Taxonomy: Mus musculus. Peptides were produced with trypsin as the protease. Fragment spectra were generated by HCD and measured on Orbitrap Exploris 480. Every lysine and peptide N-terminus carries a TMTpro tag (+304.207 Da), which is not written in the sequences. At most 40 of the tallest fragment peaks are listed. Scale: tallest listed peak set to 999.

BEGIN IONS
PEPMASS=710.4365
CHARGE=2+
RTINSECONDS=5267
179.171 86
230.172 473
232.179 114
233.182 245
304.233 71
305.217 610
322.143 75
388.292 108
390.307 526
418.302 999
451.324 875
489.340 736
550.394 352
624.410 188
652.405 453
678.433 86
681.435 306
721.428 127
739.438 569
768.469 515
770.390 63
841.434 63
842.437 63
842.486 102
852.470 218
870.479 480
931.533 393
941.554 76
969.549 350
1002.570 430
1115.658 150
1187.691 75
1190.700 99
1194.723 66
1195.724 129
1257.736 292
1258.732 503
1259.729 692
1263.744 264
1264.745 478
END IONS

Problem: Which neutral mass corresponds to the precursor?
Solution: Neutral mass: 1418.858 Da; formula: (m/z − 1.00728) × 2.

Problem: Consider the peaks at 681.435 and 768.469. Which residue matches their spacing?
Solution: It works out to 87.034, which fits serine (S) (residue mass 87.032).

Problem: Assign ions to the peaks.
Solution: 451.324 is y1 +K, 550.394 is y2 +V, 681.435 is y3 +M, 768.469 is y4 +S, 931.533 is y5 +Y, 1002.570 is y6 +A, 418.302 is b1 +I, 489.340 is b2 +A, 652.405 is b3 +Y, 739.438 is b4 +S, 870.479 is b5 +M, 969.549 is b6 +V, 721.428 is b4-18, 852.470 is b5-18, 390.307 is a1, 624.410 is a3, 842.486 is a5, 941.554 is a6, 322.143 is int(AYS), 305.217 is tag ion

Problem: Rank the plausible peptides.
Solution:
#1 IAYSMVK: 99%

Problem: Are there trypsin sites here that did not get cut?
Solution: None.

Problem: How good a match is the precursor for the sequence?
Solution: The theoretical m/z is 710.4299, which gives an error of +9.3 ppm.

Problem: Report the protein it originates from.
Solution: Mitochondrial inner membrane m-AAA protease component paraplegin (Spg7, Q3ULF4), residues 657 to 663.

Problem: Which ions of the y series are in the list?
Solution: y1, y2, y3, y4, y5 and y6.